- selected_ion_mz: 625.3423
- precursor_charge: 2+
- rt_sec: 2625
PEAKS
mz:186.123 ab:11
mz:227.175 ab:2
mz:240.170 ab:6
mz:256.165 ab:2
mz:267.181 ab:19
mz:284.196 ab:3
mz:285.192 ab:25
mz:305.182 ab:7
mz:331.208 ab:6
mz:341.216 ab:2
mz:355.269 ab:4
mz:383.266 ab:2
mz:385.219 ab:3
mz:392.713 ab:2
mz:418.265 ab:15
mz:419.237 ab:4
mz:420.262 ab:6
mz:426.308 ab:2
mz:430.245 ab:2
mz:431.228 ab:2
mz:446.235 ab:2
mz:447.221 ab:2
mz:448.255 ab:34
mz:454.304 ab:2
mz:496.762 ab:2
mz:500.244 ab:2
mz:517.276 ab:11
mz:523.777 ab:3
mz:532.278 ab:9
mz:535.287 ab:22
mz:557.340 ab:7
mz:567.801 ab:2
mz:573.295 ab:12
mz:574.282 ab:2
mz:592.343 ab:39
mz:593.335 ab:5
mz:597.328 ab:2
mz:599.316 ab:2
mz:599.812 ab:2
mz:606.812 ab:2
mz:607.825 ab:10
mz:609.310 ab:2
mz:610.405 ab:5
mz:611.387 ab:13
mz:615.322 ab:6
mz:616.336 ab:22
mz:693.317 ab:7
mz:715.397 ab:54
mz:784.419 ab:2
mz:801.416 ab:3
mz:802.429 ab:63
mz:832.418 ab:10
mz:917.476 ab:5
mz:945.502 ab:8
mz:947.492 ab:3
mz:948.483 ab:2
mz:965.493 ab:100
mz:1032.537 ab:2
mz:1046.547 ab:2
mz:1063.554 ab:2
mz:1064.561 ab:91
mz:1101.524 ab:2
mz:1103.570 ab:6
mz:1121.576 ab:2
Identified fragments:
305.182: y3 +SAK
418.265: y4 +I
715.397: y7 +PAE
802.429: y8 +S
965.493: y9 +Y
1064.561: y10 +V
186.123: b2 +GK
285.192: b3 +V
448.255: b4 +Y
535.287: b5 +S
832.418: b8 +PAE
945.502: b9 +I
1032.537: b10 +S
1103.570: b11 +A
784.419: y8-H2O
392.713: y8-H2O++
1046.547: y10-H2O
523.777: y10-H2O++
267.181: b3-H2O
430.245: b4-H2O
431.228: b4-NH3
517.276: b5-H2O
420.262: a4
616.336: prec-H2O++
447.221: internal VYSP
Peptide: GKVYSPAEISAK
Posterior probability: 99%
Next best: n/a
Modifications: none
Elemental formula: C56H92N14O18
Theoretical neutral mass: 1248.6714 Da
Share of listed intensity explained: 74%
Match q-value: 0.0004
Measured neutral mass: 1248.670 Da
Residues whose order the peaks leave open: G1-K2, P6-E8

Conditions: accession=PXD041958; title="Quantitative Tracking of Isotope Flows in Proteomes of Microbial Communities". The study develops a proteomic stable isotope probing method that identifies and quantifies 15N incorporation into thousands of proteins from microbial community samples. It was validated with acid mine drainage biofilm standards of known 15N enrichment and then used to follow 15N flow from established into regrowing biofilms over time. These runs are repeat injections of one dynamic SIP sample at the first time point. Experimental condition: organism: acid mine drainage microbial community; material: biofilm; time: time point 0; setting: laboratory bioreactor, 40 °C, aerobic. The sample was digested using trypsin. Which instrument and fragmentation? LTQ Orbitrap Velos and CID.